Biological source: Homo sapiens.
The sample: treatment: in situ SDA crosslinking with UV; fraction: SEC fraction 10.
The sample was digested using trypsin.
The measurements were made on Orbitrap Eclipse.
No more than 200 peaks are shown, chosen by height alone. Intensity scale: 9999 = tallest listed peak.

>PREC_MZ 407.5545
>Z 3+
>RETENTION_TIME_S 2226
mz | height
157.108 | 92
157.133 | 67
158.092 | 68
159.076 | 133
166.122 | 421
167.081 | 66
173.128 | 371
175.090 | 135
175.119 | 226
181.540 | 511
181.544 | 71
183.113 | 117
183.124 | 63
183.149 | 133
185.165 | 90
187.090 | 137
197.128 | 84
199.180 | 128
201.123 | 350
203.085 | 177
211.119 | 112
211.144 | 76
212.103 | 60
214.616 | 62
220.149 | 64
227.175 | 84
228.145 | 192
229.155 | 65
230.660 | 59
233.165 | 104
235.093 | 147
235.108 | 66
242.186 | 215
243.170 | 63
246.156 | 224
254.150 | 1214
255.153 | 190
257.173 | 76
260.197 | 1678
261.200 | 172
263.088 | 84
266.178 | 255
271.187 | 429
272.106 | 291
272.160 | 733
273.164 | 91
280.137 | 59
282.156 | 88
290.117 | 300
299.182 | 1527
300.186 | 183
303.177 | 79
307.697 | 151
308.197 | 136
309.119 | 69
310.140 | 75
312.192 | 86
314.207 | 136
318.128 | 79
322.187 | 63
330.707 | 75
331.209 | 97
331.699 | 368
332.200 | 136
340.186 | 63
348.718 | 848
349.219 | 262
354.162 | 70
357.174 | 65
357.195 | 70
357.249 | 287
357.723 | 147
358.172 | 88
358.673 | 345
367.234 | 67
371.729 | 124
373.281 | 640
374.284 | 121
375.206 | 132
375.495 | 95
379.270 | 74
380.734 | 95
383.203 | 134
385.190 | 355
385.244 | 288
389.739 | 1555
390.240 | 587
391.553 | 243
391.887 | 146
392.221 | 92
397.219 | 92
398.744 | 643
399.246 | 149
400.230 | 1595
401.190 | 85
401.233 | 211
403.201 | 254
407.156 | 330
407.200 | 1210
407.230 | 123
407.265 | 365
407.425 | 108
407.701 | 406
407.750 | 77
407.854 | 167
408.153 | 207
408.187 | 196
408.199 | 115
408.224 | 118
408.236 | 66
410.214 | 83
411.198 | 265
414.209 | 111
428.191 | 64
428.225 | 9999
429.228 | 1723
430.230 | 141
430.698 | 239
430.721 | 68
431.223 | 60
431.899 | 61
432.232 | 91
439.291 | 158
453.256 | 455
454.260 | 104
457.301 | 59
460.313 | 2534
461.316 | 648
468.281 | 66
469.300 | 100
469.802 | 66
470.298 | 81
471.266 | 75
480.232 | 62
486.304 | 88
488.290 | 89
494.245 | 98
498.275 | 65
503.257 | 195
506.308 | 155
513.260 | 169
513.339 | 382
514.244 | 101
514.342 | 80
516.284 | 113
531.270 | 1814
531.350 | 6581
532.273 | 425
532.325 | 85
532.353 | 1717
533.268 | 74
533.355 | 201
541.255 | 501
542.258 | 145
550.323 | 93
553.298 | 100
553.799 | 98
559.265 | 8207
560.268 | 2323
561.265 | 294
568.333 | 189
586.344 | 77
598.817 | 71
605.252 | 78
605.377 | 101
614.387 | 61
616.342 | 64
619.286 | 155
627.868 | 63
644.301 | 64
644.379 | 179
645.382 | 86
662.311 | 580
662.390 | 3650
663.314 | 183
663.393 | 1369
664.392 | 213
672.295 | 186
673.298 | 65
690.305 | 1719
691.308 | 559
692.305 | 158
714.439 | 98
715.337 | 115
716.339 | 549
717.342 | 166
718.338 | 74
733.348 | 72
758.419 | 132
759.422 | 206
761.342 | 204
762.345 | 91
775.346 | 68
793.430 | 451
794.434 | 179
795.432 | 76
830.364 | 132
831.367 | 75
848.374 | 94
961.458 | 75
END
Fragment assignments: 159.076 int. AS | 173.128 int. SL-CO | 175.090 int. MA-CO | 183.113 int. SL-H2O | 199.180 int. LL-CO | 201.123 int. SL | 203.085 int. MA | 211.119 b(2)-NH3 | 214.616 b(4)^2+ | 227.175 int. LL | 228.145 b(2) | 230.660 y(4)^2+ | 235.093 int. MM-CO | 242.186 y(2)-H2O | 243.170 y(2)-NH3 | 254.150 int. ASL-H2O | 255.153 int. ASL-H2O 13C | 257.173 y(5)-H2O^2+ | 260.197 y(2) | 261.200 y(2) 13C | 263.088 int. MM | 266.178 y(5)^2+ | 271.187 a(3) | 272.106 int. MAS-H2O | 272.160 int. ASL | 273.164 int. ASL 13C | 280.137 b(5)^2+ | 282.156 b(3)-NH3 | 290.117 int. MAS | 299.182 b(3) | 300.186 b(3) 13C | 314.207 int. SLL | 331.699 y(6)^2+ | 332.200 y(6)^2+ 13C | 373.281 y(3) | 374.284 y(3) 13C | 385.244 int. ASLL | 397.219 y(7)^2+ | 400.230 a(4) | 401.233 a(4) 13C | 403.201 int. MASL | 410.214 b(4)-H2O | 411.198 b(4)-NH3 | 428.225 b(4) | 429.228 b(4) 13C | 430.230 b(4) 13C2 | 460.313 y(4) | 461.316 y(4) 13C | 513.339 y(5)-H2O | 514.342 y(5)-H2O 13C | 531.270 a(5) | 531.350 y(5) | 532.273 a(5) 13C | 532.353 y(5) 13C | 533.355 y(5) 13C2 | 541.255 b(5)-H2O | 542.258 b(5)-H2O 13C | 559.265 b(5) | 560.268 b(5) 13C | 644.379 y(6)-H2O | 645.382 y(6)-H2O 13C | 662.311 a(6) | 662.390 y(6) | 663.314 a(6) 13C | 663.393 y(6) 13C | 664.392 y(6) 13C2 | 672.295 b(6)-H2O | 673.298 b(6)-H2O 13C | 690.305 b(6) | 691.308 b(6) 13C | 733.348 a(7) | 761.342 b(7) | 762.345 b(7) 13C | 793.430 y(7) | 794.434 y(7) 13C | 795.432 y(7) 13C2 | 830.364 b(8)-H2O | 831.367 b(8)-H2O 13C | 848.374 b(8) | 961.458 b(9)
Candidates, best first:
* RAAEMMASLLK [99%]
Modifications: none
Chemical formula: C51H93N15O15S2
Calculated monoisotopic mass: 1219.6417 Da
Bond coverage: 8 of 10
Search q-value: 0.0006
Taxon: Homo sapiens
Residues whose order the peaks leave open: R1-A2, L10-K11